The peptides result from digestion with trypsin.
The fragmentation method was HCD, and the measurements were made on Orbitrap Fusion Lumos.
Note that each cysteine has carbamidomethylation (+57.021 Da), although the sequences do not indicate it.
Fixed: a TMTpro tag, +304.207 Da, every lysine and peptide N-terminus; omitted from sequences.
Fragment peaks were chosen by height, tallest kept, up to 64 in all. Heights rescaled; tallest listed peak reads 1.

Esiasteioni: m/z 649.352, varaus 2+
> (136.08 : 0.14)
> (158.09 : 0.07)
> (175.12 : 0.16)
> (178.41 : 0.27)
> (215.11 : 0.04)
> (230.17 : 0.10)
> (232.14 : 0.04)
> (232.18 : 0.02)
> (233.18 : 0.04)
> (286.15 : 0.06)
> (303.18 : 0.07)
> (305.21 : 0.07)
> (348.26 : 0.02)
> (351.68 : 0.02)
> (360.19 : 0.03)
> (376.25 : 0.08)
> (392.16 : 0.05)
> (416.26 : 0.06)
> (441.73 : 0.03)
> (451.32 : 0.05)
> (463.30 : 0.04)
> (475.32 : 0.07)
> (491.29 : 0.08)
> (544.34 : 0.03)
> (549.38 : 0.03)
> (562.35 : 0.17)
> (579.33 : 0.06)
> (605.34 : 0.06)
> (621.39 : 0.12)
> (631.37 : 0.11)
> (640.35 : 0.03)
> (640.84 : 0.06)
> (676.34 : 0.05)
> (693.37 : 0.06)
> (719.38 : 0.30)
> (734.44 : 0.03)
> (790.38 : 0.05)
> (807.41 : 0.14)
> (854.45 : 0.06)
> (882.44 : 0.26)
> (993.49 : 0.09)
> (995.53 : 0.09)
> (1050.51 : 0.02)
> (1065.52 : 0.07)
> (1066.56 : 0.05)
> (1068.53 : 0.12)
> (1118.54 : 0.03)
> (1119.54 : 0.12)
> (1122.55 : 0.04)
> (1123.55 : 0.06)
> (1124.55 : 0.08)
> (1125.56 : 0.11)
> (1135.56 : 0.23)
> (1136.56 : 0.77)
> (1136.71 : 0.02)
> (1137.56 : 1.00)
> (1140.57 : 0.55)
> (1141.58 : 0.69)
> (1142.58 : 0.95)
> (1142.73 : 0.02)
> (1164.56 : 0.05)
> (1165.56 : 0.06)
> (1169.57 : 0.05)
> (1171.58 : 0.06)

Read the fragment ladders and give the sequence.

The 2+ precursor at m/z 649.352 corresponds to a neutral mass of 1296.689 Da.

In the y series, reading runs from the C-terminus and begins at water plus a proton (19.018):
y1 175.12: +156.10 = R
y2 232.14: +57.02 = G
y3 303.18: +71.04 = A
y4 416.26: +113.08 = L/I
y5 579.33: +163.07 = Y
y6 693.37: +114.04 = N
y7 807.41: +114.04 = N
Taking the last y ion from MH+ leaves 490.29 = W with the terminal +304.21

The b-ion series, read from the N-terminus, with a start of 1.007 (one proton):
b1 491.29: +490.28 = W with the terminal +304.21
b2 605.34: +114.05 = N
b3 719.38: +114.04 = N
b4 882.44: +163.06 = Y
b5 995.53: +113.09 = L/I
b6 1066.56: +71.03 = A
How far from the last b ion to MH+ minus water? 213.13 = tentatively G + R, or N + V, order unknown

WNNYIAGR is the matched peptide, and its calculated mass is 1296.690 Da. Note that the steps do not separate L from I.

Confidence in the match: 99%
Annotation:
- imm Y, 136.08
- y1-NH3+, 158.09
- y1+, 175.12
- y2-NH3+, 215.11
- y2+, 232.14
- y3-NH3+, 286.15
- y3+, 303.18
- intact tag, 305.21
- int NNY, 392.16
- y4+, 416.26
- a1+, 463.30
- b1+, 491.29
- y5+, 579.33
- b2+, 605.34
- p-H2O++, 640.35
- p-NH3++, 640.84
- y6-NH3+, 676.34
- y6+, 693.37
- b3+, 719.38
- y7-NH3+, 790.38
- y7+, 807.41
- a4+, 854.45
- b4+, 882.44
- b5+, 995.53
- b6+, 1066.56